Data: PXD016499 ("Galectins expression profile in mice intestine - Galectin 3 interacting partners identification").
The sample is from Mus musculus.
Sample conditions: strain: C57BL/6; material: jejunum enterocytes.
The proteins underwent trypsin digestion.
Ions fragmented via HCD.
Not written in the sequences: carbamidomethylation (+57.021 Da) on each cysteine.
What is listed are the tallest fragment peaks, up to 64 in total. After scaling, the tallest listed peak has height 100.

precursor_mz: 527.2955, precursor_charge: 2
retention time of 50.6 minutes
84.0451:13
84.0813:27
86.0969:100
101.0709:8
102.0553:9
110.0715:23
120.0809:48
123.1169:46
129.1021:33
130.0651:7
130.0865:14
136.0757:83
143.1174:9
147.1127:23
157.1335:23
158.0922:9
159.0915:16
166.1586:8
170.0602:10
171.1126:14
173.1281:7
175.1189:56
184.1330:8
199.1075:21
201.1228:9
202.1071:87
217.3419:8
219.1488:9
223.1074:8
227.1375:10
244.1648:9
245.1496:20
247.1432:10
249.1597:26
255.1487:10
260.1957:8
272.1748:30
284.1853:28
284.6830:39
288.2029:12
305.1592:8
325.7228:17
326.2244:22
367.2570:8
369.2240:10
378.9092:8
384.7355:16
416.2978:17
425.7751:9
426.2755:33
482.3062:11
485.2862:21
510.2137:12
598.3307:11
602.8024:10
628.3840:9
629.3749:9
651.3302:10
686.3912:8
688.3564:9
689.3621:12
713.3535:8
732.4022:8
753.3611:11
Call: AIRDYLFR
Match confidence: 95%
Modifications: none
Formula: C49H76N14O12
Theoretical neutral mass: 1052.5767 Da
From protein: Zinc finger ZZ-type and EF-hand domain-containing protein 1 (Zzef1, Q5SSH7)
Taxon: Mus musculus
Precursor neutral mass: 1052.576 Da
Peak annotations:
- 86.10: immonium L/I
- 120.08: immonium F
- 136.08: immonium Y
- 157.13: a2
- 158.09: y1-NH3
- 175.12: y1
- 305.16: y2-NH3
- 598.33: y4
- 713.35: y5
- 732.40: b6